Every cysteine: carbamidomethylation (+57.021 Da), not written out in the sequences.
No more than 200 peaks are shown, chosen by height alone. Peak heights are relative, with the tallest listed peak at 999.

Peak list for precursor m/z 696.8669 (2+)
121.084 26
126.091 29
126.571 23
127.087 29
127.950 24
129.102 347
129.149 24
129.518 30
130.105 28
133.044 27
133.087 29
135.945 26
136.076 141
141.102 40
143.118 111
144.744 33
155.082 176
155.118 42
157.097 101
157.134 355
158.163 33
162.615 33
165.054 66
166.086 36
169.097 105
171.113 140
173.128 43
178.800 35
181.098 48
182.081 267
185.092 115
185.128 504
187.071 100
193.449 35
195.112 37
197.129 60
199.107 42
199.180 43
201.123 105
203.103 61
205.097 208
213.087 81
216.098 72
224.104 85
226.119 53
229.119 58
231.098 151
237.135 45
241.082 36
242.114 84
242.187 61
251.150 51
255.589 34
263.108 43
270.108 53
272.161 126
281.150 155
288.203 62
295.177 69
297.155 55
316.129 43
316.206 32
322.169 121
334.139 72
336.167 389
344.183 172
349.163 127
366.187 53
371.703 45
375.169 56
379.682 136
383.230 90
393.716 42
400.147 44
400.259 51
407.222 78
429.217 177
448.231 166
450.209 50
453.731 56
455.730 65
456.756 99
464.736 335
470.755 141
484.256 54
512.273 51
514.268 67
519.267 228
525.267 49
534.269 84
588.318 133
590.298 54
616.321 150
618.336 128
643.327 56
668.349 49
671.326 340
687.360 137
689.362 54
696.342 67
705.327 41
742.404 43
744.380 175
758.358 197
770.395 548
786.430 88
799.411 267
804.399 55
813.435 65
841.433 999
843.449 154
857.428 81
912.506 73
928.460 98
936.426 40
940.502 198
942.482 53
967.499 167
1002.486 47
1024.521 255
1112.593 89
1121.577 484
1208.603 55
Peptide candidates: {"ALSPGPAPNHVAVY": "secure"}
Modified residues: none | Theoretical neutral mass: 1391.7197 Da | Precursor mass error: -0.4 ppm | Cleavages seen: 9 of 13 | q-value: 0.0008 | Source protein: Eukaryotic translation initiation factor 2A (eif-2A, Q19052) | Organism: Caenorhabditis elegans | Order taken from the database: A1-L2, P6-A7, P8-N9, V11-A12
Peak identities:
| m/z | ion |
|---|---|
| 182.08 | y1+ |
| 281.15 | y2+ |
| 588.32 | y5+ |
| 799.41 | y7+ |
| 967.50 | y9+ |
| 484.26 | y9++ |
| 1024.52 | y10+ |
| 1121.58 | y11+ |
| 1208.60 | y12+ |
| 185.13 | b2+ |
| 272.16 | b3+ |
| 942.48 | b10+ |
| 1112.59 | b12+ |
| 512.27 | b11-H2O++ |
| 157.13 | a2+ |
| 224.10 | SPG-H2O internal |
| 226.12 | GPA internal |
| 242.11 | SPG internal |
| 349.16 | PNH internal |
| 448.23 | PNHV internal |
| 519.27 | PNHVA internal |
| 534.27 | PGPAPN internal |
| 616.32 | PAPNHV internal |
| 618.34 | PNHVAV internal |
| 136.08 | imm. Y |

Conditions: The sample material stems from Caenorhabditis elegans. Recorded for this sample: strain: syp-4::ha(ie29); gfp::cosa-1(meIs8); genotype: HA-tagged SYP-4, GFP-tagged COSA-1; material: meiotic nuclei from germline; time: young adult (48 hours after L1); medium: peptone-enriched nematode growth medium with E. coli OP50; treatment: bait: anti-HA antibody (SYP-4::HA); extract: anti-HA immunoprecipitation, in-gel digestion. Proteins were subjected to digestion with chymotrypsin.